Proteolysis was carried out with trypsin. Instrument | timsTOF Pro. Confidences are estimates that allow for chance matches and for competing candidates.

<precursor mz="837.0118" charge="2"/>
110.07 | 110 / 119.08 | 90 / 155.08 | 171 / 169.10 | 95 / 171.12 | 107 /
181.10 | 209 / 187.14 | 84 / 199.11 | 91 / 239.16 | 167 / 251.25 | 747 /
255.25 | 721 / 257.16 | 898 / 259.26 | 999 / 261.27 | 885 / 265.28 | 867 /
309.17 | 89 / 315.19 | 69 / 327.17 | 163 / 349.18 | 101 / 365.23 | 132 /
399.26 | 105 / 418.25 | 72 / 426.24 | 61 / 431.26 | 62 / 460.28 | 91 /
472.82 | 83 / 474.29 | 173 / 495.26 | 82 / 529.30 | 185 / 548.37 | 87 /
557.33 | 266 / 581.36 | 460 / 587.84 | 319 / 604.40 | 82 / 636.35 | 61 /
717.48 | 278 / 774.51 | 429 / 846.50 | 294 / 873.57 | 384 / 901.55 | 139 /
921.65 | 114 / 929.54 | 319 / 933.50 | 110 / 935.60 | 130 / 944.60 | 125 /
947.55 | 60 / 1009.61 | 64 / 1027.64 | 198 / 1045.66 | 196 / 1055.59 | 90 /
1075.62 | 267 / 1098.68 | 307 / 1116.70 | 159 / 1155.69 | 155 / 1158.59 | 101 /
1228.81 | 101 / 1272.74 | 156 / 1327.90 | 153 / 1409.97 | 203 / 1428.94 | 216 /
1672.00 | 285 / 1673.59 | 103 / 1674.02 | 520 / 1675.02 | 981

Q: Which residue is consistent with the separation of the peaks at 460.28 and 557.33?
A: The peaks are 97.05 apart, matching proline (P) with residue mass 97.05.

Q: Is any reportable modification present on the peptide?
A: Yes, a TMTpro tag on the N-terminus.

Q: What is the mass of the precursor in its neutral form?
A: The calculation (m/z − 1.00728) × 2 returns 1672.009 Da.

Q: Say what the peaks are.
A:
- 460.28: y4
- 557.33: y5
- 604.40: b3
- 717.48: b4
- 774.51: b5
- 873.57: b6
- 944.60: b7
- 1045.66: b8
- 1116.70: b9
- 1027.64: b8-H2O
- 1098.68: b9-H2O

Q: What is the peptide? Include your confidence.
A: {"(+304.21)-VTVLGVATAPTQVL": "near certain"}

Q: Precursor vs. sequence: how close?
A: Expected m/z 837.0121; deviation -0.3 ppm.